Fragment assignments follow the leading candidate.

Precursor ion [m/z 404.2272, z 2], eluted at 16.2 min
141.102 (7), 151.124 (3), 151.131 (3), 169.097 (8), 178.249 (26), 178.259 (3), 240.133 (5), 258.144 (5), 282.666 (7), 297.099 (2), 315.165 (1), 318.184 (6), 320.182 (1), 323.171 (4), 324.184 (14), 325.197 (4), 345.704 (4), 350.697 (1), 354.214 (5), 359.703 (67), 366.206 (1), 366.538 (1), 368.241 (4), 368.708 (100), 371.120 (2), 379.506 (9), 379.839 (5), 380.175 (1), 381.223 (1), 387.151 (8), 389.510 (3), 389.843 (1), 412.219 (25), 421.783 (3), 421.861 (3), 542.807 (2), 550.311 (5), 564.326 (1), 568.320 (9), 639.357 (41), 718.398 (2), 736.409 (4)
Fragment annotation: 141.102 a2; 169.097 b2; 240.133 b3; 258.144 y3; 315.165 y4; 320.182 y7^2; 323.171 internal PGPA; 324.184 b7^2; 325.197 internal PAR; 350.697 b8-H2O^2; 359.703 b8^2; 368.708 y8^2; 412.219 y5; 550.311 b6; 568.320 y6; 639.357 y7; 718.398 b8; 736.409 y8
Sequence: APARPGPAA (0.99)
Modifications: none
Molecular formula: C35H58N12O10
Precursor error: -0.0 ppm
Intensity explained: 74%
Bond coverage: 8 of 8
Protein: Eukaryotic translation initiation factor 4 gamma 1 (EIF4G1, Q04637)
Organism: Homo sapiens
Observed mass: 806.440 Da
Order not fixed by the main ion series: none

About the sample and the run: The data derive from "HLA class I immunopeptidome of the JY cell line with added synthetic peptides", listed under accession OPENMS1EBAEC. Taxonomy: Homo sapiens. The workflow contained no protease digestion step. Fragmentation by CID.